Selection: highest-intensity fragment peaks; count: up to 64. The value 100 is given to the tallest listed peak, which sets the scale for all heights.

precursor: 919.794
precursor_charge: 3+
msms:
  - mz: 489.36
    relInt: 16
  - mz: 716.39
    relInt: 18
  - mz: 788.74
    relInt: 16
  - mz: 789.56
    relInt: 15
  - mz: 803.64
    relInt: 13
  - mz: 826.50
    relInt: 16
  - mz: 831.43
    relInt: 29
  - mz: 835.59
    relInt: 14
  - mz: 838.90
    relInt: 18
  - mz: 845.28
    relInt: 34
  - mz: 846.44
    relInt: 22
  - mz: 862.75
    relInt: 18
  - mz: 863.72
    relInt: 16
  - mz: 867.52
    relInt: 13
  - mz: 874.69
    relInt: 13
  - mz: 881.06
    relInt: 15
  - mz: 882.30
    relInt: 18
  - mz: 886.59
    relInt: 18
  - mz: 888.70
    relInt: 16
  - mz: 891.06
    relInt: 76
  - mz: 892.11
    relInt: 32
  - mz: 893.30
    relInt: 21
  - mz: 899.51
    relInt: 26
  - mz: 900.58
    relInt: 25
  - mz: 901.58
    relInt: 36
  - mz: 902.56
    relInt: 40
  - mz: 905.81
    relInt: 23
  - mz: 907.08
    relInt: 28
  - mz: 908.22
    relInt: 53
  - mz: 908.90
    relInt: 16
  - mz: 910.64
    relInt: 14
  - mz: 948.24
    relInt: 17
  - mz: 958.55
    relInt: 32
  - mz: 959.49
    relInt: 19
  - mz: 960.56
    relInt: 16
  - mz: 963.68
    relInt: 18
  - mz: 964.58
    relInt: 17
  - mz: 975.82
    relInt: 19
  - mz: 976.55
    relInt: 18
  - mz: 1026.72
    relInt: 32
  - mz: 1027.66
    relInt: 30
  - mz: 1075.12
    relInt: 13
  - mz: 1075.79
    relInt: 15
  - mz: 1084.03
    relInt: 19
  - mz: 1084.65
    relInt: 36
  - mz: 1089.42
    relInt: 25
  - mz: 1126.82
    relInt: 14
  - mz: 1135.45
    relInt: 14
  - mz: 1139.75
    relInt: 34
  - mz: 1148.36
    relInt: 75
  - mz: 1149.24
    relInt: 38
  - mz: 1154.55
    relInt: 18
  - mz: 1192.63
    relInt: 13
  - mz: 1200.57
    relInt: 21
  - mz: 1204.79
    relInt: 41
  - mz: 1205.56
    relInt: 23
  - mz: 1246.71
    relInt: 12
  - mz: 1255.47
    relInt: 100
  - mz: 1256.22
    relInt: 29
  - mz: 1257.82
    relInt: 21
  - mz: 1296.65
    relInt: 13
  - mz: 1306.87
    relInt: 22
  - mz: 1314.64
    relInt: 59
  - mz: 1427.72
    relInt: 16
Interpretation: TFTIQDTGIGM[Oxidation]TKEEMIENLGTIAK
Confidence in the match: moderate
Next best: TFTIQDTGIGMTKEEM[Oxidation]IENLGTIAK (very low)
Positional isomers that this scan does not fully resolve.
Observed mass: 2756.360 Da
Matched peaks (first sequence): 716.39: y7 | 845.28: y8 +E | 958.55: y9 +I | 1089.42: y10 +M | 788.74: y14++ | 862.75: y15++ +M[Oxidation] | 891.06: y16++ +G | 975.82: y18++ +GI | 1026.72: y19++ +T | 1084.03: y20++ +D | 1148.36: y21++ +Q | 1204.79: y22++ +I | 1255.47: y23++ +T | 1135.45: b20++ | 1200.57: y11-H2O | 1154.55: b21-H2O++ | 489.36: y5 or b9++ | 846.44: y8 M+1 | 959.49: y9 M+1

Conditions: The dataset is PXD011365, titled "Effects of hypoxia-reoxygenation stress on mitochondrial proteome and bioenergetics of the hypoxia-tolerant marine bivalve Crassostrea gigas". Taxon: Magallana gigas. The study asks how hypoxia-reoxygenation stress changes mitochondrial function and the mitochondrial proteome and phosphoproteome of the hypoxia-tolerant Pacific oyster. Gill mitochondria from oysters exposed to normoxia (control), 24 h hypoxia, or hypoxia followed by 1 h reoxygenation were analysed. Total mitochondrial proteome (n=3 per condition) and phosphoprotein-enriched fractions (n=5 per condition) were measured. Sample conditions: material: gill mitochondria; extract: phosphoprotein-enriched mitochondrial proteins. The digestion used trypsin. Fragments were measured at unit resolution, so match them within 0.5 m/z.